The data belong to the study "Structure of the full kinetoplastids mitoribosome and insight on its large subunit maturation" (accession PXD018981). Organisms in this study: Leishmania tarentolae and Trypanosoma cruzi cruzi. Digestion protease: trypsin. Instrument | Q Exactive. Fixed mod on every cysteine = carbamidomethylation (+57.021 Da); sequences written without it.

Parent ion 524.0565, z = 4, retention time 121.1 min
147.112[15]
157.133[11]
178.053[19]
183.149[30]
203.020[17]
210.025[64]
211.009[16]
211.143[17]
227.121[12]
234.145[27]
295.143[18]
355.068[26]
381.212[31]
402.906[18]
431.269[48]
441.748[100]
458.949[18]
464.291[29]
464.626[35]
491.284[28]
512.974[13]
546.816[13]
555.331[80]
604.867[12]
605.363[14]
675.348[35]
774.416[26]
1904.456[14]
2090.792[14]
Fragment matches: 147.112 y_1, 234.145 y_2, 381.212 y_3, 675.348 y_5, 774.416 y_6, 441.748 b_7++, 491.284 b_8++, 555.331 b_9++, 402.906 b_10+++, 546.816 b_9-NH3++, 183.149 internal PL-CO, 211.143 internal PL, 295.143 internal FF
Shortlist:
#1 RQVVRQDVKPLVFFFSK (prob. 99%)
Modifications: none; Elemental formula: C99H157N27O23; Calculated mass: 2092.1946 Da; Share of listed intensity explained: 55%; Bond coverage: 9 of 16; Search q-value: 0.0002; Organism: Trypanosoma cruzi; Observed mass: 2092.197 Da; Residues whose order the peaks leave open: R1-D7